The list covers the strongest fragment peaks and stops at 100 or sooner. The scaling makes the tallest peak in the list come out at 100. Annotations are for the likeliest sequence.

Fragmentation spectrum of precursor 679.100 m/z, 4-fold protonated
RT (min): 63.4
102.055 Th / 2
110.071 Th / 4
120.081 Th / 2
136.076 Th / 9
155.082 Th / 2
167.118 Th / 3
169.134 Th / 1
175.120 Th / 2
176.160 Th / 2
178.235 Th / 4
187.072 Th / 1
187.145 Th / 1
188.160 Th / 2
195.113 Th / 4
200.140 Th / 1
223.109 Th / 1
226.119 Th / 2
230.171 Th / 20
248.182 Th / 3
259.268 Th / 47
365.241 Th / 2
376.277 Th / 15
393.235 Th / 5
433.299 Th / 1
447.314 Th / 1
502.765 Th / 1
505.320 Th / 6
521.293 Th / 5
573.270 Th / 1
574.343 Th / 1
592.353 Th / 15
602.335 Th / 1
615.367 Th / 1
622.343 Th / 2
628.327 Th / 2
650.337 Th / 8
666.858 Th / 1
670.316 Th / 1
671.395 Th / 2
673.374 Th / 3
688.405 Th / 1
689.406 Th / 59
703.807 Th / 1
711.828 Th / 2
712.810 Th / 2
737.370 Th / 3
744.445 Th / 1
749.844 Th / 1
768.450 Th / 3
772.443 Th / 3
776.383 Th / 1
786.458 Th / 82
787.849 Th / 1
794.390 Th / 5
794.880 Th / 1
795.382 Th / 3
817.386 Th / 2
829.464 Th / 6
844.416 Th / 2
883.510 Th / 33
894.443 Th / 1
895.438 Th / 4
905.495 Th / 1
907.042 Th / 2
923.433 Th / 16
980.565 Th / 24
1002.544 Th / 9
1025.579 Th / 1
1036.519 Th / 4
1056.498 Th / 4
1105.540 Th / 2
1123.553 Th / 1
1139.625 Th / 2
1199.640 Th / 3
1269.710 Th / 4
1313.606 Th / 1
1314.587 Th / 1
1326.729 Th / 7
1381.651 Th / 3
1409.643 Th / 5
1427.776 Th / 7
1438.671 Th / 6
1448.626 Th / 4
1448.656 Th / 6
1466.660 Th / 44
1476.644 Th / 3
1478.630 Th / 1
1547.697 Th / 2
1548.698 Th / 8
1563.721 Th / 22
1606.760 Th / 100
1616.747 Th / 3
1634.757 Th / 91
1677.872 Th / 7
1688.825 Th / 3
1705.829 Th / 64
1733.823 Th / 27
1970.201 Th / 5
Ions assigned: no assignments
Candidates: no peptide assigned
Observed mass: 2712.371 Da

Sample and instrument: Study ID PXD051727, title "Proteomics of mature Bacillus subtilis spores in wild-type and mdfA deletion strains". The origin of the sample is Bacillus subtilis PY79. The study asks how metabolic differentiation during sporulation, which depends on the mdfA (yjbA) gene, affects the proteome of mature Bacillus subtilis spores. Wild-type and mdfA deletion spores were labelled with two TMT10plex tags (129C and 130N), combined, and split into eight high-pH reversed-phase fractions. Conditions of this sample: strain: PY79; material: mature spores; extract: high pH reversed-phase peptide fraction; fraction: 3. The protease here was trypsin. Data acquired on Orbitrap Fusion.